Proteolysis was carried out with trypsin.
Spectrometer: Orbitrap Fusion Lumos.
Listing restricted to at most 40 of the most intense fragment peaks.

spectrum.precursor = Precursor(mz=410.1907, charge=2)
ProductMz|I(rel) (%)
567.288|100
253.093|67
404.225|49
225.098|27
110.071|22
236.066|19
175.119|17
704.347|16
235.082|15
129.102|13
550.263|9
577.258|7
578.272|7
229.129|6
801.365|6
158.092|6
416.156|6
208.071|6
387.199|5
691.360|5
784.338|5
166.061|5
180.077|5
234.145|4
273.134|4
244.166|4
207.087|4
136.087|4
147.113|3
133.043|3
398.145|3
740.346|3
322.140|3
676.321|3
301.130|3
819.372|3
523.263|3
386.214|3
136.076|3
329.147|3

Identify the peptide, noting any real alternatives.
DHYGTAR
ID confidence: high
Not ruled out: nothing close

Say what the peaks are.
y1 at 175.119, y4 at 404.225, y5 at 567.288, y6 at 704.347, b2 at 253.093, b3 at 416.156, y1-NH3 at 158.092, y2-NH3 at 229.129, y4-H2O at 386.214, y4-NH3 at 387.199, y5-NH3 at 550.263, b2-H2O at 235.082, b3-H2O at 398.145, a2 at 225.098, parent at 819.372, internal HY-CO at 273.134, internal HY at 301.130, internal YGT at 322.140, imm(H) at 110.071, imm(Y) at 136.076